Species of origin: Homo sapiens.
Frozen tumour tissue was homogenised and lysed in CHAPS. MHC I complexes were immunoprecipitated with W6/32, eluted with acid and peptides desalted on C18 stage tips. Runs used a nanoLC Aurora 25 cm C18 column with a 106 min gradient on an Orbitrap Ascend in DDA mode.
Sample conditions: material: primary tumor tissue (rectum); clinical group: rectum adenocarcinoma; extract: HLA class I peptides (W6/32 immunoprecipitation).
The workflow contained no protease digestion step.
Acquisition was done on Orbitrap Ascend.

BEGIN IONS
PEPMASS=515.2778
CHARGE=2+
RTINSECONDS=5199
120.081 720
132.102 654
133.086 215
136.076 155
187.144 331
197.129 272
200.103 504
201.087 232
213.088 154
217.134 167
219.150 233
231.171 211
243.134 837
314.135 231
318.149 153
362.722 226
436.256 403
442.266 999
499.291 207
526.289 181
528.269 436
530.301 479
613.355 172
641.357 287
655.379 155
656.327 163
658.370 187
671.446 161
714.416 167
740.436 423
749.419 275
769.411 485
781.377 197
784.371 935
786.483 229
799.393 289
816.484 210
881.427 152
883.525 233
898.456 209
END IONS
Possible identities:
* QIIEADEVL	0.60
* VTSGPEVEVL	0.05
* another sequence or form	0.35
More than one peptide fits the precursor and some of the fragments.
Ions assigned for the first candidate: 132.102 [y1+], 231.171 [y2+], 528.269 [y5-H2O+], 781.377 [b7-H2O+], 799.393 [b7+], 881.427 [b8-NH3+], 898.456 [b8+]